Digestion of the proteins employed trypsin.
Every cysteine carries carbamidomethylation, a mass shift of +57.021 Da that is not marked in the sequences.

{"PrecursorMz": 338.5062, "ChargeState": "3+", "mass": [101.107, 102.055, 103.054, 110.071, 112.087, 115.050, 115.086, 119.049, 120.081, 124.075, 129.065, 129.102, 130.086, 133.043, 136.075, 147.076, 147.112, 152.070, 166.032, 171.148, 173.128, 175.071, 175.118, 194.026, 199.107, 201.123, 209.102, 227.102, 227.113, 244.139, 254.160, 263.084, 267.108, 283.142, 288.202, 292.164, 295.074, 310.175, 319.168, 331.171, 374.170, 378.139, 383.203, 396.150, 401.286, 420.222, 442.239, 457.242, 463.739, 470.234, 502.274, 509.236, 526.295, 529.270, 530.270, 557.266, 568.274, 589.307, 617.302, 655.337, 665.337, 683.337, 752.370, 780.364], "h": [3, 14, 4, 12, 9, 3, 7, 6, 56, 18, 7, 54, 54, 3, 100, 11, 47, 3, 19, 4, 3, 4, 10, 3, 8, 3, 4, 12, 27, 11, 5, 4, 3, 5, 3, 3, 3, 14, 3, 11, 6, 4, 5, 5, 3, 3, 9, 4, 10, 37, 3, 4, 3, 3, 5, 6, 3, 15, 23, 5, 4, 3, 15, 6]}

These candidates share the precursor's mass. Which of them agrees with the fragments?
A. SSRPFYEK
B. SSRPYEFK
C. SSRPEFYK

Option C: SSRPEFYK.

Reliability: 0.99
Interpreted peaks:
Imm-K: 101.107
Imm-E: 102.055
Imm-R-NH3: 112.087
Imm-F: 120.081
y1-H2O: 129.102
y1-NH3: 130.086
Imm-Y: 136.075
a2: 147.076
y1: 147.112
b2: 175.071
int PE-CO: 199.107
int PE: 227.102
int SR: 244.139
int RP: 254.160
y2-H2O: 292.164
y2: 310.175
b3: 331.171
int PEF: 374.170
int RPE: 383.203
y6(2+): 420.222
y3: 457.242
y7(2+): 463.739
int SRPE: 470.234
a5: 529.270
int RPEF: 530.270
b5: 557.266
y4-H2O: 568.274
y5: 683.337